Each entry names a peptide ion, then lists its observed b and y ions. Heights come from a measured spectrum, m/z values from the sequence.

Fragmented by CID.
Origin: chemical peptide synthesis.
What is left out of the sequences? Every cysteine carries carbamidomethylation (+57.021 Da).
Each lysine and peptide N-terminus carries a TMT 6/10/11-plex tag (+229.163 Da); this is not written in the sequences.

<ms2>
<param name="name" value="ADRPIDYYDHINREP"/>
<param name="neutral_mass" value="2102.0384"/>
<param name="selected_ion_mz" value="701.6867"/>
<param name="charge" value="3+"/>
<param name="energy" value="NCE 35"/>
<mz>286.671 383.204 416.234 449.253 515.257 522.249 530.785 572.335 603.781 612.317 628.341 661.294 669.830 738.359 765.400 766.362 794.901 844.413 851.923 880.427 897.499 1206.554</mz>
<I>1 1 3 30 2 1 3 2 2 2 4 3 100 3 27 13 1 4 2 2 1 6</I>
<assignment>"b3^2" "y6^2" "b2" "b6^2" "y4" "y8^2" "b7^2" "b3" "y9^2" "b8^2" "y5" "y10^2" "b9^2" "b10^2" "y6" "y12^2" "b11^2" "y13^2" "b12^2" "y7" "b6" "y9"</assignment>
</ms2>

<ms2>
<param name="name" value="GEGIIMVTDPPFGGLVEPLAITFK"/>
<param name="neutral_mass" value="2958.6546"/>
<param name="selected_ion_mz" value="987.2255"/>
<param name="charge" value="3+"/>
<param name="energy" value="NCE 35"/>
<mz>376.276 416.234 473.256 523.344 574.350 586.340 623.884 624.392 680.426 699.424 737.476 808.513 830.464 859.508 908.035 921.597 929.533 965.548 1016.072 1018.650 1030.580 1065.606 1131.126 1145.607 1147.692 1187.668 1242.660 1244.210 1246.761 1359.845 1416.866 1473.888 1486.781 1543.803 1600.824 1713.908 1812.977 1815.062 1942.019</mz>
<I>16 1 2 28 6 5 3 39 1 12 29 11 12 2 95 3 30 10 6 64 17 3 2 100 52 2 2 5 21 3 4 7 8 2 3 5 10 3 17</I>
<assignment>"y1" "b2" "b3" "y2" "y8^2" "b4" "y9^2" "y3" "y10^2" "b5" "y4" "y5" "b6" "y14^2" "y15^2" "y6" "b7" "y16^2" "y17^2" "y7" "b8" "y18^2" "y19^2" "b9" "y8" "y20^2" "b10" "y21^2" "y9" "y10" "y11" "y12" "b12" "b13" "b14" "b15" "b16" "y15" "b17"</assignment>
</ms2>

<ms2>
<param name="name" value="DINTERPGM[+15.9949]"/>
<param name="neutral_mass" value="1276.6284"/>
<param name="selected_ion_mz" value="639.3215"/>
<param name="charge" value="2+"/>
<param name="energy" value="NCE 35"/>
<mz>223.075 320.127 345.197 458.281 467.227 476.229 479.761 528.288 556.799 572.324 605.271 673.372 706.319 802.414 820.362 933.446 958.516 1055.568</mz>
<I>2 17 30 15 2 15 100 3 26 13 3 9 5 42 14 19 12 2</I>
<assignment>"y2" "y3" "b1" "b2" "y8^2" "y4" "b6^2" "b7^2" "b8^2" "b3" "y5" "b4" "y6" "b5" "y7" "y8" "b6" "b7"</assignment>
</ms2>

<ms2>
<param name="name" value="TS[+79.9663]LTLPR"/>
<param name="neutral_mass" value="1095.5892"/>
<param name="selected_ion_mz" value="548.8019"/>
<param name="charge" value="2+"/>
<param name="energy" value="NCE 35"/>
<mz>175.119 272.172 331.218 385.256 486.303 498.216 599.388 611.300 712.348 766.386 825.432 922.485</mz>
<I>12 100 6 53 31 42 89 6 8 5 24 3</I>
<assignment>"y1" "y2" "b1" "y3" "y4" "b2" "y5" "b3" "b4" "y6" "b5" "b6"</assignment>
</ms2>

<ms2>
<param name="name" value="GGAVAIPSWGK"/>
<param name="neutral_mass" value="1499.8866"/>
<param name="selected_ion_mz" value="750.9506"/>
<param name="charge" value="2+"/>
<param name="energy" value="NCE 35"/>
<mz>287.192 344.213 376.276 415.250 433.297 514.319 585.356 619.377 698.440 706.409 803.461 882.525 916.545 987.582 1068.604 1086.651 1125.625 1214.709</mz>
<I>1 3 9 14 8 19 59 7 59 4 100 2 12 15 2 9 2 1</I>
<assignment>"b1" "b2" "y1" "b3" "y2" "b4" "b5" "y3" "b6" "y4" "y5" "b8" "y6" "y7" "b9" "y8" "b10" "y10"</assignment>
</ms2>

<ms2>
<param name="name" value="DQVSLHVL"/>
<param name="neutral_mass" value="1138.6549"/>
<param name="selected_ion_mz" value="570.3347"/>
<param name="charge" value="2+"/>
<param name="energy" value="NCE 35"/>
<mz>231.170 345.197 368.229 455.253 473.256 481.313 504.787 659.356 772.440 909.499</mz>
<I>1 2 4 100 2 1 93 4 30 4</I>
<assignment>"y2" "b1" "y3" "b6^2" "b2" "y4" "b7^2" "b4" "b5" "b6"</assignment>
</ms2>